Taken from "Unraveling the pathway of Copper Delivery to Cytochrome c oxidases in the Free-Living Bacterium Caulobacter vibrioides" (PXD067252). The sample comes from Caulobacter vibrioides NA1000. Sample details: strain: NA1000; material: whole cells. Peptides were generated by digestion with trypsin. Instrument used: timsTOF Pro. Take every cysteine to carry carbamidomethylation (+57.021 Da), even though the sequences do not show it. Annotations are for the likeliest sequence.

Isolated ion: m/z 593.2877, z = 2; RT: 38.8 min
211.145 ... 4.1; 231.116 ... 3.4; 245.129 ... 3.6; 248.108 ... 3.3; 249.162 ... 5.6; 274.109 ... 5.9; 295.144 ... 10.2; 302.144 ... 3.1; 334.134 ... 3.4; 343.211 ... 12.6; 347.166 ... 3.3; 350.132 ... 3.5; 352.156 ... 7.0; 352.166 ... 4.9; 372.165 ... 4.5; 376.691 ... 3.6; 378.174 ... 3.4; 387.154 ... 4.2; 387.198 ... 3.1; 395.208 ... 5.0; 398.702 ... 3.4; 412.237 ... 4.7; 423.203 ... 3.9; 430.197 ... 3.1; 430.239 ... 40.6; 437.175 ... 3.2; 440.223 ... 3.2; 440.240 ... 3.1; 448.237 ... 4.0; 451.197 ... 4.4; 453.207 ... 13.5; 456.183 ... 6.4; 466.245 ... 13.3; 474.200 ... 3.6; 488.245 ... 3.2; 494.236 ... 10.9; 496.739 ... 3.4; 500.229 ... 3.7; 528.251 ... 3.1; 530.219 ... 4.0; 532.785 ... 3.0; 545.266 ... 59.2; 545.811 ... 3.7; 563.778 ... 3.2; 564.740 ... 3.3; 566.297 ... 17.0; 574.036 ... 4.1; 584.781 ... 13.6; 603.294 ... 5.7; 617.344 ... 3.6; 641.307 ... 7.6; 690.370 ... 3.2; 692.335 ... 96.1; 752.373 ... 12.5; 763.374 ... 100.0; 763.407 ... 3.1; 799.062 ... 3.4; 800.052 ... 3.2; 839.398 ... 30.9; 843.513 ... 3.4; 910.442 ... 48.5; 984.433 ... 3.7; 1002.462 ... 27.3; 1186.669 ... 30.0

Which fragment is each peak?
y3+ 343.211
y4+ 430.239
y5+ 545.266
y6+ 692.335
y7+ 763.374
y8+ 910.442
b4+ 423.203
b5+ 494.236
b6+ 641.307
a4+ 395.208
a5+ 466.245
prec-NH3++ 584.781
int. FF 295.144
int. FDS 350.132
int. GFF 352.166

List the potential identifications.
AGFFAFDSAPR 99%

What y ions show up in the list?
y3, y4, y5, y6, y7 and y8.

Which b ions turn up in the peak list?
b4, b5 and b6.

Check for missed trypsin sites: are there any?
It has none.

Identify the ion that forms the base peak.
Ion y7+ is the peak at m/z 763.374: the last 7 residues (AFDSAPR), charge 1+.